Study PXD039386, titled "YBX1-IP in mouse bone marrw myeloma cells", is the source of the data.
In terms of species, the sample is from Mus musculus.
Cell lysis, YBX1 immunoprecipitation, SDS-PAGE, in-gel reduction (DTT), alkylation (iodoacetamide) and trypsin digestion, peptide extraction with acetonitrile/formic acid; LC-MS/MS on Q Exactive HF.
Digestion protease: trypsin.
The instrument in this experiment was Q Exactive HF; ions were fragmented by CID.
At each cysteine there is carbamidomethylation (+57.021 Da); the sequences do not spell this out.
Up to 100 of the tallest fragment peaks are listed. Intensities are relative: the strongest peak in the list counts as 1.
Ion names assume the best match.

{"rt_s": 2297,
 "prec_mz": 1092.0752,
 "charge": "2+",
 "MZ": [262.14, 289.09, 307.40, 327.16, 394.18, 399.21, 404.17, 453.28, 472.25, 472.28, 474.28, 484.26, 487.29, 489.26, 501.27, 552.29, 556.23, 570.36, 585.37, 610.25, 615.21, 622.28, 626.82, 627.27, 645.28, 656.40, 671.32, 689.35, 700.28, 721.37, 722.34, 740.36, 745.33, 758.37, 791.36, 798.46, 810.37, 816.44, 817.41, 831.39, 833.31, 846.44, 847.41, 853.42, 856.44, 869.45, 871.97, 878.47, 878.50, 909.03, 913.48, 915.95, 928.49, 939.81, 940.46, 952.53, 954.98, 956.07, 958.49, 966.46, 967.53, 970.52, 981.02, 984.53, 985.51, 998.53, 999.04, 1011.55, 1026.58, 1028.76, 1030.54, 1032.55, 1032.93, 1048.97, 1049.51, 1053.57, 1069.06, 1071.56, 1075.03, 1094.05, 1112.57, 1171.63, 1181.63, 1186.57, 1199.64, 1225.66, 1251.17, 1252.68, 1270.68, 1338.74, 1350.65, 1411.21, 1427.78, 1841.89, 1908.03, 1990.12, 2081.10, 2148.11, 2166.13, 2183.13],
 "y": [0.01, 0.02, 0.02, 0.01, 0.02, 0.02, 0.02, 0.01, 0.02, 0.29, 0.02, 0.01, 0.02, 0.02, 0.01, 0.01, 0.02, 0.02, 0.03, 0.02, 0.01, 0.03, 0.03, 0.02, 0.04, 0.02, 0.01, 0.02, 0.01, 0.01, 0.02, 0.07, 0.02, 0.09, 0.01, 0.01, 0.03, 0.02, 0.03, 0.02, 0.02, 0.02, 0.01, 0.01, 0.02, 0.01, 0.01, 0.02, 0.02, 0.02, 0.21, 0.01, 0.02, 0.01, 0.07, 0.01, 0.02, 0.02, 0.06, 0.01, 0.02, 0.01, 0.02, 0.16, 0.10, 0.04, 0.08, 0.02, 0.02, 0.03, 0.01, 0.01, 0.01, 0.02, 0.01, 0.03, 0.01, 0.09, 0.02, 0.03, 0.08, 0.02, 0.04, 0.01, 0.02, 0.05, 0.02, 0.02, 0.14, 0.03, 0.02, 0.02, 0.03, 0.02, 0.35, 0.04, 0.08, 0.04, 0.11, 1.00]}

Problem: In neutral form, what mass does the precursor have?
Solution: The neutral mass is 2182.136 Da, from (m/z − 1.00728) × 2.

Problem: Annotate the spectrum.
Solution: y2 +DK (262.14) | y4 +PL (472.28) | y5 +L (585.37) | y6 +A (656.40) | y7 +C (816.44) | y8 +P (913.48) | y9 +A (984.53) | y10 +Q (1112.57) | y11 +L (1225.66) | y12 +L (1338.74) | y18 (1908.03) | b7 (645.28) | b8 +L (758.37) | b10 +SL (958.49) | b11 +L (1071.56) | b12 +Q (1199.64) | b13 +A (1270.68) | y20-18^2+ (1032.55) | b7-18 (627.27) | b8-18 (740.36) | b10-18 (940.46) | b11-18 (1053.57) | b12-18 (1181.63) | b13-18 (1252.68) | a12 (1171.63) | precursor (2183.13)

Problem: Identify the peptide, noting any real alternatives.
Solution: TSSPGNTLSLLQAPCALPLDK
Match probability: 99%

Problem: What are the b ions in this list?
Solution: b7, b8, b10, b11, b12 and b13.

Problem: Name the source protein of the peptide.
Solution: Phosphatidylinositol-3,5-bisphosphate 3-phosphatase MTMR3 (Mtmr3, Q8K296), residues 899 to 919.